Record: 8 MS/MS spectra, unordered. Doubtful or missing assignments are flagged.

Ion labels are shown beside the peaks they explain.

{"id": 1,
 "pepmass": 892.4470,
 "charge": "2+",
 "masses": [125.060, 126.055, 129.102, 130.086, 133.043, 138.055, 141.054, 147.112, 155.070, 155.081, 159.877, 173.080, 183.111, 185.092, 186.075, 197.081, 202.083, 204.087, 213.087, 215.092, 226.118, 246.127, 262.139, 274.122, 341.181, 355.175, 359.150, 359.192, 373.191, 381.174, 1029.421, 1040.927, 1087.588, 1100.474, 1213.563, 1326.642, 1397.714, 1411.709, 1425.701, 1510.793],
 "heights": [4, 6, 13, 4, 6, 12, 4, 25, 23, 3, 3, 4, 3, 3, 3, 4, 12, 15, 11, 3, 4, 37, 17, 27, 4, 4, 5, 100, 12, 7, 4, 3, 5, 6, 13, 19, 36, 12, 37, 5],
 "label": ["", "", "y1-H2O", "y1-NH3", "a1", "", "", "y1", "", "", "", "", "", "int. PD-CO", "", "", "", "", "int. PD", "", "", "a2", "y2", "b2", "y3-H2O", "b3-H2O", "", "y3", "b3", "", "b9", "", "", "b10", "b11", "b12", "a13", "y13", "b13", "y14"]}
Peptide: C[Carbamidomethyl]LVGEFVSDALLVPDK with a sodium ion in place of a proton (+21.982 Da) (unlocalised)
Estimated probability: 0.90
Species: Homo sapiens

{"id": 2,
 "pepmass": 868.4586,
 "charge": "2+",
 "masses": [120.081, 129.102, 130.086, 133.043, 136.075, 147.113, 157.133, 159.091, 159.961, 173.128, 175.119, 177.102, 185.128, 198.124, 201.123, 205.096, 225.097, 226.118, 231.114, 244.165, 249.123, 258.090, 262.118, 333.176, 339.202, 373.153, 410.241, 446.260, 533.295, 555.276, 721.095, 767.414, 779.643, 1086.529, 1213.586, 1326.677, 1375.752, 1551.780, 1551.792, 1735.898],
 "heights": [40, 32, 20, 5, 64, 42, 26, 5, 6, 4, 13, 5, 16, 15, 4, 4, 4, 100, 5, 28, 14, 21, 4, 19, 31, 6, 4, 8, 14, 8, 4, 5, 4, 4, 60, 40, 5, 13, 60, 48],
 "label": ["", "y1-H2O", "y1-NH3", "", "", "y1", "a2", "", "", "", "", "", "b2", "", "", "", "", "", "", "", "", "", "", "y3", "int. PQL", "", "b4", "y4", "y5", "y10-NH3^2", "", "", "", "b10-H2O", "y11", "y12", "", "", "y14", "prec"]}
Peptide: IAPQLSTEELVSLGEK with a sodium ion in place of a proton (+21.982 Da) (unlocalised)
Estimated probability: 0.40

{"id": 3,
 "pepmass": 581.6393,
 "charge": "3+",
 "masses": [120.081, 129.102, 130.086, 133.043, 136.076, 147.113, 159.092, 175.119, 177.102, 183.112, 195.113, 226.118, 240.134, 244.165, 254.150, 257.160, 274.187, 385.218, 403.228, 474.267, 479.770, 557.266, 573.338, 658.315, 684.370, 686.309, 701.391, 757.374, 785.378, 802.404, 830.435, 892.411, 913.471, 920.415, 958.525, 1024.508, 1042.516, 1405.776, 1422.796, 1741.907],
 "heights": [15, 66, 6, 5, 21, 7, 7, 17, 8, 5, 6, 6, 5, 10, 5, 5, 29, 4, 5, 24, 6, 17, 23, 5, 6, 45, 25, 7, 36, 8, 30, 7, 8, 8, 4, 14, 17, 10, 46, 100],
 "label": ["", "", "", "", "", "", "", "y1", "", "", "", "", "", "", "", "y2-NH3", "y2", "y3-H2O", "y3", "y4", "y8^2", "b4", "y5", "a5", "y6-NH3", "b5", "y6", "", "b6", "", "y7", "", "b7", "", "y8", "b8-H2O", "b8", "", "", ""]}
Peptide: [Carbamidomethyl]-DRLDEVKEQVAEVR
Estimated probability: 0.65

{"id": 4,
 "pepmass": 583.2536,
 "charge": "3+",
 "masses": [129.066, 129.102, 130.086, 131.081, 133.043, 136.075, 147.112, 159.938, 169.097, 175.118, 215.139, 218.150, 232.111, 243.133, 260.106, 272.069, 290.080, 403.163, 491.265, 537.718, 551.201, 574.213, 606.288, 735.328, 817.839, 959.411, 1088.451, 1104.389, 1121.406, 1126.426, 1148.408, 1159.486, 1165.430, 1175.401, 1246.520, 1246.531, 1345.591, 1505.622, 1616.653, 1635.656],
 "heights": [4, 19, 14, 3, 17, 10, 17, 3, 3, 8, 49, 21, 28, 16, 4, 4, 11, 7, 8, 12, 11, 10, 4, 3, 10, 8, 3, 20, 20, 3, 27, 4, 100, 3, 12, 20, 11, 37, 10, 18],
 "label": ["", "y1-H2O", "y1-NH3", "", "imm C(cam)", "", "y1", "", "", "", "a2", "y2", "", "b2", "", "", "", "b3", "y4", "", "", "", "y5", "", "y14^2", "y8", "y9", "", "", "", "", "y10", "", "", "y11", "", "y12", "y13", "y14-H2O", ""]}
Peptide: IEC[Carbamidomethyl]VSAETTEDC[Carbamidomethyl]IAK, carrying a sodium ion in place of a proton (+21.982 Da) at an undetermined site
Estimated probability: 0.90
Species: Homo sapiens

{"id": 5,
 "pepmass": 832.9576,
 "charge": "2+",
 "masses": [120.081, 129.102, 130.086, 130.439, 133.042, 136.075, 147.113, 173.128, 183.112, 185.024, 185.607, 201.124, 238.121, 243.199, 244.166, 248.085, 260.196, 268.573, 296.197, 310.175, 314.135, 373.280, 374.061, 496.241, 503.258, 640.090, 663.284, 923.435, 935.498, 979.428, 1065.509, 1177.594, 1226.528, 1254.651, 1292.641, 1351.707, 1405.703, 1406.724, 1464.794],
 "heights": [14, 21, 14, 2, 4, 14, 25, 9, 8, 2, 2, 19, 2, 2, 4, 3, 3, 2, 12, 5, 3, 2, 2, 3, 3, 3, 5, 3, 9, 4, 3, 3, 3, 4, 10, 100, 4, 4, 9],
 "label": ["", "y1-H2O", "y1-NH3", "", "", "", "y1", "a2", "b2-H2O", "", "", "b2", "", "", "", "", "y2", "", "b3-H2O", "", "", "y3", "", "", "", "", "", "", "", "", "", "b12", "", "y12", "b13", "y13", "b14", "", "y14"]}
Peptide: VTIPTDLIASSGDIIK plus a sodium ion in place of a proton (+21.982 Da), site not determined
Estimated probability: 0.40

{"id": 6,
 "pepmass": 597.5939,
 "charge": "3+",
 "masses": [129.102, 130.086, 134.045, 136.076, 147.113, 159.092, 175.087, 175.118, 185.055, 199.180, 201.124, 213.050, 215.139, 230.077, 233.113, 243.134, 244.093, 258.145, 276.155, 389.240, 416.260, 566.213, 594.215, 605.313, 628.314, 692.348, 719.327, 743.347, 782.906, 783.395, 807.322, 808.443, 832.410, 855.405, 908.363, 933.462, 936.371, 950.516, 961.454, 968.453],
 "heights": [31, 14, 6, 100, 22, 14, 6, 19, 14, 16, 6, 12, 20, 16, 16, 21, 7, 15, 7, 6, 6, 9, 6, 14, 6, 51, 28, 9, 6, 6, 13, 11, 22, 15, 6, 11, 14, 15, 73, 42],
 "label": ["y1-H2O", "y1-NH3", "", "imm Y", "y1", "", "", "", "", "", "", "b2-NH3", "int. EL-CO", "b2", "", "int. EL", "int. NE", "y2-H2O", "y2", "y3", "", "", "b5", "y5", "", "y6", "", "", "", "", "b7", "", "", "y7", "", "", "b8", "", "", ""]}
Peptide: DNENVVNEYSSELEK with a sodium ion in place of a proton (+21.982 Da); the site is not settled
Estimated probability: 0.90
Species: Homo sapiens

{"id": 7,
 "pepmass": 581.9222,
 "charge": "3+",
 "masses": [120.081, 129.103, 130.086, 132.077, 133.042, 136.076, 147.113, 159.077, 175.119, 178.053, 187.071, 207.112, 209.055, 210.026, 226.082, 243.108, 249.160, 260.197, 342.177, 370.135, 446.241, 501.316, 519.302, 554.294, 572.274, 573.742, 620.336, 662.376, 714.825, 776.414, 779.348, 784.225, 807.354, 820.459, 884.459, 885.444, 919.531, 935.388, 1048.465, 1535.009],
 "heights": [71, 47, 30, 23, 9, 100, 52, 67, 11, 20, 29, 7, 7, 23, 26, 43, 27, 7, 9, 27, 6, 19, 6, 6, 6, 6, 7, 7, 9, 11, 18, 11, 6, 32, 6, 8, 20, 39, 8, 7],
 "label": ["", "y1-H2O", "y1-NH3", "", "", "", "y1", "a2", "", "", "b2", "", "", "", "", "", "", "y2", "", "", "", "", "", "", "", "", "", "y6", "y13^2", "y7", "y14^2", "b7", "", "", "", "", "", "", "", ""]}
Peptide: DAEEDDSLANSSDLLK plus a sodium ion in place of a proton (+21.982 Da), site not determined
Estimated probability: 0.40

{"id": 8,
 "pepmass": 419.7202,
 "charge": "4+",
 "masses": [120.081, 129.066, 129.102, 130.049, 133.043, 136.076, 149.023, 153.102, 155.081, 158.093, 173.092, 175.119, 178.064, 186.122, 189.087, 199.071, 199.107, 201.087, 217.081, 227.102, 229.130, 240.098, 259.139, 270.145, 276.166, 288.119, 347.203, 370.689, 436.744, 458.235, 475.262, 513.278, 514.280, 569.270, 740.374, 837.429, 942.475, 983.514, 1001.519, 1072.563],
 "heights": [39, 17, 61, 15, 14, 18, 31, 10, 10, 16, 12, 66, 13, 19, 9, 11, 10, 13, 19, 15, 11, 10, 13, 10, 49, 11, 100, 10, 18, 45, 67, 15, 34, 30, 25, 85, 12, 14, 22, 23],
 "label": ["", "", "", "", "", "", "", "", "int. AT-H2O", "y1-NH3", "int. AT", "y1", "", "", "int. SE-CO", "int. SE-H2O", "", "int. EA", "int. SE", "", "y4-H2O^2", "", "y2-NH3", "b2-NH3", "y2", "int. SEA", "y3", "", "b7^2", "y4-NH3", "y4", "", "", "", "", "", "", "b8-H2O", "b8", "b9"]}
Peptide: [Carbamidomethyl]-TKKQELSEAEQATR
Estimated probability: 0.65

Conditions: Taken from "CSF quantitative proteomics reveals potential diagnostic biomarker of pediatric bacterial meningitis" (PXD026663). Material from Homo sapiens was analysed. Digestion protease: trypsin. Run on Q Exactive. Where isotope peaks gave a fragment's charge, it was converted to its singly charged m/z.